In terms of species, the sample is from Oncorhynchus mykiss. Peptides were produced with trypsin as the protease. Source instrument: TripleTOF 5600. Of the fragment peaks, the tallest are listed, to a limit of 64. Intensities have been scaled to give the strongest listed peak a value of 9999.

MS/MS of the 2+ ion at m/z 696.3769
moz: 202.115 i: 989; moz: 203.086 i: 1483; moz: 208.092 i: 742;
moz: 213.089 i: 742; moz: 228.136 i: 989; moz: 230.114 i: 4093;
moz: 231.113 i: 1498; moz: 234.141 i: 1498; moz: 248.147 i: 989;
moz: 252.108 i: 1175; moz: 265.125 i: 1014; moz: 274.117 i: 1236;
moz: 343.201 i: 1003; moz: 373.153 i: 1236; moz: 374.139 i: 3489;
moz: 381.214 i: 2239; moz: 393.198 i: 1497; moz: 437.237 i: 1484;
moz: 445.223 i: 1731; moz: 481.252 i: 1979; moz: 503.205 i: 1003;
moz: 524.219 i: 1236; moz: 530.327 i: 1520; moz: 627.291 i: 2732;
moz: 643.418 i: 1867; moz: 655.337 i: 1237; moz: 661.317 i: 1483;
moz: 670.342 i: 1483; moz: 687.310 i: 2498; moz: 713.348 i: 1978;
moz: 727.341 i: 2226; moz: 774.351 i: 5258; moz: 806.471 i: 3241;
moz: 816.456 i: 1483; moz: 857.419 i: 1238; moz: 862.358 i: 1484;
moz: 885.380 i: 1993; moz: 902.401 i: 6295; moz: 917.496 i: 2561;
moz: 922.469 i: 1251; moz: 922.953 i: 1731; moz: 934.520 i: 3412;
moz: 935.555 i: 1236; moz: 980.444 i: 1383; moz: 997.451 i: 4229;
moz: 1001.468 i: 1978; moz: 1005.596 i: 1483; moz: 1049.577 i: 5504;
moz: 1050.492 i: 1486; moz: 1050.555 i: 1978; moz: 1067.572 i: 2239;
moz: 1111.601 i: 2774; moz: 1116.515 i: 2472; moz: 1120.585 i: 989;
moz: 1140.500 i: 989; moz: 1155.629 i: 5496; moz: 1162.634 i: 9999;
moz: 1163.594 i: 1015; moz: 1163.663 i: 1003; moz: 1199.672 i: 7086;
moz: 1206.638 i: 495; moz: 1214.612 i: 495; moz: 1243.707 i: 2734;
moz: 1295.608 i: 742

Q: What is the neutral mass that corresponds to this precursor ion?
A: (m/z − 1.00728) × 2 = 1390.739 Da.

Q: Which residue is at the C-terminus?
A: Arginine, written R.

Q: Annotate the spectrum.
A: 530.327: y4 | 643.418: y5 | 806.471: y6 | 934.520: y7 | 1049.577: y8 | 1162.634: y9 | 230.114: b2 | 343.201: b3 | 917.496: y7-NH3 | 213.089: b2-NH3 | 202.115: a2

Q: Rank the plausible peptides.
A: TQIDQYIELIR (firm, 99%)

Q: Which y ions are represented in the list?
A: y4, y5, y6, y7, y8 and y9.

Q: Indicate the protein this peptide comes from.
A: Reticulon (RTN11, Q4FZ74), residues 182 to 192 (shared; other genes: 1).

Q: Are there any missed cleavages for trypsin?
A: No missed sites.